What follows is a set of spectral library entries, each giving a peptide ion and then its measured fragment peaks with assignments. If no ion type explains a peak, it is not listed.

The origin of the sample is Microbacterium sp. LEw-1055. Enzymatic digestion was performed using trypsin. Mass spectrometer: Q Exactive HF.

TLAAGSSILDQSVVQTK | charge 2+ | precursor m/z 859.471
187.144, 100% <a2>
215.139, 81% <b2>
286.177, 38% <b3>
1017.569, 31% <y9>
475.286, 23% <y4>
789.456, 15% <y7>
248.160, 9% <y2>
359.193, 9% <y3-NH3>
376.218, 9% <y3>
358.207, 9% <y3-H2O>
268.166, 9% <b3-H2O>
143.081, 7% <AA internal>
904.478, 7% <y8>
1361.722, 6% <y13>
396.225, 5% <b5-H2O>
129.102, 5% <y1-H2O>
130.087, 5% <y1-NH3>
Probability correct: 0.99

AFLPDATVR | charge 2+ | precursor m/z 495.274
191.118, 100% <a2>
86.097, 95% <immonium L/I>
219.112, 71% <b2>
120.081, 67% <immonium F>
70.066, 52% <immonium P>
72.081, 52% <immonium V>
446.269, 44% <y4>
658.351, 40% <y6>
187.071, 30% <DA internal>
159.076, 26% <DA-CO internal>
175.119, 21% <y1>
561.302, 10% <y5>
Probability correct: 0.99